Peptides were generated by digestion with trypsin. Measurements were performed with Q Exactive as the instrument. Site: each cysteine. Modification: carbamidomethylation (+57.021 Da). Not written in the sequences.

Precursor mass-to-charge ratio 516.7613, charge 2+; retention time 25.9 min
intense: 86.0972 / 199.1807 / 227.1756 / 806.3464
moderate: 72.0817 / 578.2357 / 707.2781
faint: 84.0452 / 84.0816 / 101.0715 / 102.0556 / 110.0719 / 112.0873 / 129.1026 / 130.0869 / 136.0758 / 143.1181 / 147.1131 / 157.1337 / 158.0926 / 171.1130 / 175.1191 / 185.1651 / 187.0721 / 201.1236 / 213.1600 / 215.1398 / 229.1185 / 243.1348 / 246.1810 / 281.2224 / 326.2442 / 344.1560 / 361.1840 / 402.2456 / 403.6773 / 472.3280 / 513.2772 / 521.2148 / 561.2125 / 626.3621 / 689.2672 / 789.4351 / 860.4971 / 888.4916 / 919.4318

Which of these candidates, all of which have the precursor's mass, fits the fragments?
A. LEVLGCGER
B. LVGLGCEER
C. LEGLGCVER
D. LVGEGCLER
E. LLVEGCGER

Answer: E

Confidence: firm
Peak annotations: 86.0972 = imm L/I | 199.1807 = a2 | 806.3464 = y7 | 227.1756 = b2 | 707.2781 = y6 | 578.2357 = y5 | 72.0817 = imm V | 175.1191 = y1 | 185.1651 = int(LV-CO) | 919.4318 = y8 | 201.1236 = int(VE-CO) | 229.1185 = int(VE) | 213.1600 = int(LV) | 689.2672 = y6-H2O | 361.1840 = y3 | 521.2148 = y4 | 326.2442 = b3 | 102.0556 = imm E | 158.0926 = y1-NH3 | 112.0873 = imm R-NH3 | 561.2125 = y5-NH3 | 403.6773 = y7^2+ | 84.0452 = imm E-H2O | 344.1560 = y3-NH3 | 187.0721 = int(EG)